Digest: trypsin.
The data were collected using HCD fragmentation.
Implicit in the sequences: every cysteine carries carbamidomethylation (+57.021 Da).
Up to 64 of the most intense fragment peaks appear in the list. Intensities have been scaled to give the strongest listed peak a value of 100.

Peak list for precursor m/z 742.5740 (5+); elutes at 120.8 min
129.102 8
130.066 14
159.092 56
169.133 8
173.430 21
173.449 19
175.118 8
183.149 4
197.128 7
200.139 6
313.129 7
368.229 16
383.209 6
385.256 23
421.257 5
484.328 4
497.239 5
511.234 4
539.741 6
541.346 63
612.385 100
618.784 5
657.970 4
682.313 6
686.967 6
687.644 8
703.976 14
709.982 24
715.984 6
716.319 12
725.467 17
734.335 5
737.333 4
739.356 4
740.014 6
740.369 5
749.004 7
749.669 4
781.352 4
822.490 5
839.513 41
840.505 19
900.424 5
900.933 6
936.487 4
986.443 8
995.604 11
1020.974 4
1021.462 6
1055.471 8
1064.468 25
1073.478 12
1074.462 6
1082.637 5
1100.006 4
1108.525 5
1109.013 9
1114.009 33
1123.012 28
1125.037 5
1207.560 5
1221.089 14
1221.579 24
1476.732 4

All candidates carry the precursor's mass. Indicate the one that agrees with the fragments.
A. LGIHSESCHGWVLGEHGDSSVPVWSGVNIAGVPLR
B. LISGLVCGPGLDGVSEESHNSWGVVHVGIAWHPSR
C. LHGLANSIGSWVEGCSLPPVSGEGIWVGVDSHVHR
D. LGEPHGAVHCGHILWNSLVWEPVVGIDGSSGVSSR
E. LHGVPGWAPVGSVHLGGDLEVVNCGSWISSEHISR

Candidate A, LGIHSESCHGWVLGEHGDSSVPVWSGVNIAGVPLR. Matching the b and y ions to the spectrum gives 25 for A, 1 for B, 2 for C, 1 for D and 1 for E.

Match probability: 99%
Annotation: 175.118 y1, 385.256 y3, 484.328 y4, 541.346 y5, 612.385 y6, 725.467 y7, 839.513 y8, 995.604 y10, 1082.637 y11, 421.257 b4, 1021.462 b9, 511.234 b9^2, 539.741 b10^2, 682.313 b12^2, 1476.732 b13, 900.424 b16^2, 986.443 b18^2, 657.970 b18^3, 686.967 b19^3, 1073.478 b20^2, 715.984 b20^3, 1123.012 b21^2, 749.004 b21^3, 781.352 b22^3, 1221.089 b23^2, 368.229 y3-NH3, 822.490 y8-NH3, 1064.468 b20-H2O^2, 1114.009 b21-H2O^2, 169.133 VP-CO internal, 197.128 VP internal, 383.209 PVW internal, 159.092 immonium W, 716.319 b20^3 13C, 900.933 b16^2 13C, 1221.579 b23^2 13C